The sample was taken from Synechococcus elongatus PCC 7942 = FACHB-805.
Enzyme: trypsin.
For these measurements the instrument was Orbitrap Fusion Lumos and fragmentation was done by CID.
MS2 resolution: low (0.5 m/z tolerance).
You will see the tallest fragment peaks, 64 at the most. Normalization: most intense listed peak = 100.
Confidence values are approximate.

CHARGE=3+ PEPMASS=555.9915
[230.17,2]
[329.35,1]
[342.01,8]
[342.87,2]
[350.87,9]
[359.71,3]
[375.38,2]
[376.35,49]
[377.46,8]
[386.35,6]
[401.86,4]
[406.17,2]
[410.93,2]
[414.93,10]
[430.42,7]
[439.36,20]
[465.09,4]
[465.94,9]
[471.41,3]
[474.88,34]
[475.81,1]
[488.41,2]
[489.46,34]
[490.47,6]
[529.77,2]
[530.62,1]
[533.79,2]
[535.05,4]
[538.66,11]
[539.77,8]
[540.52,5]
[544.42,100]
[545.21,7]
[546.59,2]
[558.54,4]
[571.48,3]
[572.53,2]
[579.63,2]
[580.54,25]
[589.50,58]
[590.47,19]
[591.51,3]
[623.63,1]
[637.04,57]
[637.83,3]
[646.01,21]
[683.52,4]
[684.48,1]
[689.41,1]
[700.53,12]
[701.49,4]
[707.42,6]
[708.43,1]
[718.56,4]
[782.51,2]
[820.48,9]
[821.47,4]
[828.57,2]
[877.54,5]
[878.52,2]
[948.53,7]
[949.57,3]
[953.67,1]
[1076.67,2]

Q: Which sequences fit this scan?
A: [+229.1629]-TSMGTLGAQTLK[+229.1629] [high]

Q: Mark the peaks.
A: b10(2+) = 589.50; b11-18(2+) = 637.04; y1 = 376.35; b8(2+) = 474.88; y2 = 489.46; b10-18(2+) = 580.54; b11(2+) = 646.01; b7(2+) = 439.36; y3 = 590.47; y4-18 = 700.53; b9(2+) = 538.66; y6-18(2+) = 414.93; b8-18(2+) = 465.94; b6 = 820.48; y1 M+1 = 377.46; b8 = 948.53; b7-18(2+) = 430.42; y2 M+1 = 490.47; b5 = 707.42; b7 = 877.54; y4 = 718.56; b6-18(2+) = 401.86; b6 M+1 = 821.47; y3 M+1 = 591.51; b8 M+1 = 949.57; y6-18 = 828.57; b7 M+1 = 878.52; b5 M+1 = 708.43